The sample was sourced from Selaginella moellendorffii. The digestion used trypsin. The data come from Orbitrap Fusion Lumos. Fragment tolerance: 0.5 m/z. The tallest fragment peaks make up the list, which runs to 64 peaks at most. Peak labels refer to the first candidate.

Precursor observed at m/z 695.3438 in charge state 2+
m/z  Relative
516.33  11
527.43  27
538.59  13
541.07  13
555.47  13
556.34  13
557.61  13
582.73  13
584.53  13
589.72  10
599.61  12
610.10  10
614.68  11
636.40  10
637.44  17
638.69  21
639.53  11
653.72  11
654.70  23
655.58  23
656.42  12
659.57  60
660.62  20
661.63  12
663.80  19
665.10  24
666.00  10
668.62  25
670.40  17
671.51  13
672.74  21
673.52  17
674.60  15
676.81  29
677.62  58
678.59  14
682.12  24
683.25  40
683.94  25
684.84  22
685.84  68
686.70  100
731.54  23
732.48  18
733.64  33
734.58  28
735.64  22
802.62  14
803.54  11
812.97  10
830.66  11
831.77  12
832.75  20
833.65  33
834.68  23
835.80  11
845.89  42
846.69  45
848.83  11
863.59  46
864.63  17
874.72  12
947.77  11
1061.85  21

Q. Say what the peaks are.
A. 527.43 [b5], 584.53 [b6], 659.57 [y6], 660.62 [y6 13C], 686.70 [parent-H2O++], 731.54 [b7], 863.59 [y8], 864.63 [y8 13C]

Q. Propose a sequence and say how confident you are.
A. {"(ac)-ALSNVGM(ox)PQASTR": 0.99}

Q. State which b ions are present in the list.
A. b5, b6 and b7.

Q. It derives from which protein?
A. Ubiquitin carboxyl-terminal hydrolase (SELMODRAFT_86216, D8R6K7), residues 2 to 14 (shared; other genes: 1).

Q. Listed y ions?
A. y6 and y8.

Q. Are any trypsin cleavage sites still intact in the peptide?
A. Zero missed sites.